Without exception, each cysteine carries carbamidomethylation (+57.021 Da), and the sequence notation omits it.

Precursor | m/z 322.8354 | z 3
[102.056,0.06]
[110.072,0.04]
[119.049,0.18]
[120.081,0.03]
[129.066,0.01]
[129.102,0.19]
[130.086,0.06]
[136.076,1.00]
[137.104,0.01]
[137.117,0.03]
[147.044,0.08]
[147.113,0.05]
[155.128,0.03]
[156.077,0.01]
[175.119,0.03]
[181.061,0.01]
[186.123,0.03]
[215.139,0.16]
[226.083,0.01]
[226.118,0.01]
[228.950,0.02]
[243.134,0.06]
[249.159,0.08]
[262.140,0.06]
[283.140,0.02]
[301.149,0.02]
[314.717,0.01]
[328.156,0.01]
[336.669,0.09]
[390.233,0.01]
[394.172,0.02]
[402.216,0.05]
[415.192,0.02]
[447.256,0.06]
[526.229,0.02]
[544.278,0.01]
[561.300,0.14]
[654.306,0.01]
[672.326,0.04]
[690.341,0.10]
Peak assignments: 102.06 Imm-E, 129.10 y1-H2O, 130.09 y1-NH3, 136.08 Imm-Y, 147.11 y1, 186.12 int. GK, 215.14 int. LE-CO, 243.13 int. LE, 249.16 a2, 262.14 y2, 301.15 int. GKD, 336.67 y6-H2O^2, 390.23 y3, 402.22 y7^2, 415.19 int. NGKD, 447.26 y4, 544.28 y5-NH3, 561.30 y5, 672.33 y6-H2O, 690.34 y6
Candidates: {"YLENGKDK": 0.99}
Mods: none | Molecular formula: C42H67N11O15 | Calculated mass: 965.4818 Da | Explained intensity: 80% | From protein: HLA class I histocompatibility antigen, B alpha chain (HLA-B, P01889) | Protein's organism: Homo sapiens

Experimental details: The sample was taken from Homo sapiens. Recorded for this sample: material: formalin-fixed paraffin-embedded tumor tissue; clinical group: diffuse large B-cell lymphoma; mixed: patient tumor and super-SILAC cell line standard; extract: tryptic peptides, strong anion exchange fractionation. Digestion of the proteins employed trypsin. Precursor fragmentation: HCD.